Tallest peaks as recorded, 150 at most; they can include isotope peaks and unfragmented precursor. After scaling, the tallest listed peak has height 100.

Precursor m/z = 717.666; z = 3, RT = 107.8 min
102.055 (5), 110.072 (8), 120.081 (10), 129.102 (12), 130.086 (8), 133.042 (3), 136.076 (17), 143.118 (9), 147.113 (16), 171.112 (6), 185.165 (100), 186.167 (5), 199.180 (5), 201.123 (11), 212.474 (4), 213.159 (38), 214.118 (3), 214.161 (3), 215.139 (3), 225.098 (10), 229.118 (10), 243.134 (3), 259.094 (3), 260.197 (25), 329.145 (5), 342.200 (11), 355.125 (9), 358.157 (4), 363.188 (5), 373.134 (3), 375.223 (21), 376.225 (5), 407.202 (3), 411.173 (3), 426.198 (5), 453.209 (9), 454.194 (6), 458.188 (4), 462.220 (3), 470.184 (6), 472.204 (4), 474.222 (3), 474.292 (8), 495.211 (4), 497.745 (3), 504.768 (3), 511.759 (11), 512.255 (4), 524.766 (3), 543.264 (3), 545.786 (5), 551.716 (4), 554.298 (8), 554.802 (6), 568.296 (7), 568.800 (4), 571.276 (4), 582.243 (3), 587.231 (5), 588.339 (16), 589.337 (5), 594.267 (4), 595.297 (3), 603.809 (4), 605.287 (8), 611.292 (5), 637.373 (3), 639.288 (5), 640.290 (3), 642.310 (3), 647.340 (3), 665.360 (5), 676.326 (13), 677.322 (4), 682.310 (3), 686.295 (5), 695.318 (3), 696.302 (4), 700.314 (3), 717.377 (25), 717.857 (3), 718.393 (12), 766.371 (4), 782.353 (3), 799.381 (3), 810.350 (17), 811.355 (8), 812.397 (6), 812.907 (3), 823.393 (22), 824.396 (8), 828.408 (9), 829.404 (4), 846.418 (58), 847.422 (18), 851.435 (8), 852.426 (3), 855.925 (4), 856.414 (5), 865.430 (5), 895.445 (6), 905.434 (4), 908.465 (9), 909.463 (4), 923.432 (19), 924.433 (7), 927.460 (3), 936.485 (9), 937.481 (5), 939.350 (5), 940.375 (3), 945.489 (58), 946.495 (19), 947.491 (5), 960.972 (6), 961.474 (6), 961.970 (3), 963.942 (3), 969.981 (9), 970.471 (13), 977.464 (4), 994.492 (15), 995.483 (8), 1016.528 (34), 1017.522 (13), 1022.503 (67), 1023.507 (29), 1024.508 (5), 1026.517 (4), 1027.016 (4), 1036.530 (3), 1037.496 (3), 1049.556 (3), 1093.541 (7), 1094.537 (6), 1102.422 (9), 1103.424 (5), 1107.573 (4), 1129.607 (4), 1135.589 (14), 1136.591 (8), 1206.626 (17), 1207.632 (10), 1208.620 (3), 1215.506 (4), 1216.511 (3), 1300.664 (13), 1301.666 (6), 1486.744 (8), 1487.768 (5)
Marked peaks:
102.055	Imm-E
110.072	Imm-H
120.081	Imm-F
129.102	y1-H2O
130.086	y1-NH3
133.042	Imm-C(cam)
136.076	Imm-Y
147.113	y1
363.188	y3
470.184	b8++
474.222	y4-NH3
551.716	b9++
605.287	y5
676.326	y6
823.393	y7
824.396	y7 isotope
846.418	y14-H2O++
936.485	y8
937.481	y8 isotope
1049.556	y9
1102.422	b9
1103.424	b9 isotope
1215.506	b10
1216.511	b10 isotope
Candidates:
1) DPNDHTVC[+57.0215]YLLFANQSEK (90%)
Elemental formula: C93H139N25O32S
Calculated monoisotopic mass: 2149.9739 Da
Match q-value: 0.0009
Precursor neutral mass: 2149.976 Da
Likely co-fragmented peptide: VIEVSHWGNIAVEENVDLK/3 at m/z 717.71, with b2 213.159, y2 260.197, b3 342.200, y3 375.223, y4 474.292, b6 665.360, y6 717.377, b7 851.435, b8 908.465, y8 945.489, y9 1016.528, b9 1022.503, y10 1129.607, b10 1135.589, b11 1206.626, y12 1300.664, y13 1486.744

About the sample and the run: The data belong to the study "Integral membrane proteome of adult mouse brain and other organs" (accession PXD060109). The origin of the sample is Mus musculus. Sample conditions: genotype: wild type; material: spleen; extract: integral membrane fraction (carbonate-extracted); time: adult. The digesting enzyme was trypsin.